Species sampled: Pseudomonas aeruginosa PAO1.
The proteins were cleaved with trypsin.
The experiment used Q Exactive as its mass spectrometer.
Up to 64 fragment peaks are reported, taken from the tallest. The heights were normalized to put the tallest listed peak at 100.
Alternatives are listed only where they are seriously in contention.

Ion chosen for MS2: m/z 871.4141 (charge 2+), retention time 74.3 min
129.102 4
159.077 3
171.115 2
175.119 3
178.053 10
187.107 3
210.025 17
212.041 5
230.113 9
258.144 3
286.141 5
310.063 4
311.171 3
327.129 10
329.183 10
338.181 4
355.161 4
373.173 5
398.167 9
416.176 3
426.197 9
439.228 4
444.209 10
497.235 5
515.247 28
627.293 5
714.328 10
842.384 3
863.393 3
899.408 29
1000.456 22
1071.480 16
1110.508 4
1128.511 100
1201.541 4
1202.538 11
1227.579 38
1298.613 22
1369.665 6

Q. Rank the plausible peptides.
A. ADVSAAVGATGQSGMTYR 0.99

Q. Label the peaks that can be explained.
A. 159.077 [a2]; 171.115 [int. AV]; 175.119 [y1]; 187.107 [int. VS]; 230.113 [int. SAA]; 258.144 [a3]; 286.141 [b3]; 329.183 [int. VSAA]; 338.181 [y2]; 355.161 [b4-H2O]; 373.173 [b4]; 426.197 [b5-H2O]; 439.228 [y3]; 444.209 [b5]; 497.235 [b6-H2O]; 515.247 [b6]; 627.293 [y5]; 714.328 [y6]; 842.384 [y7]; 899.408 [y8]; 1000.456 [y9]; 1071.480 [y10]; 1110.508 [y11-H2O]; 1128.511 [y11]; 1227.579 [y12]; 1298.613 [y13]; 1369.665 [y14]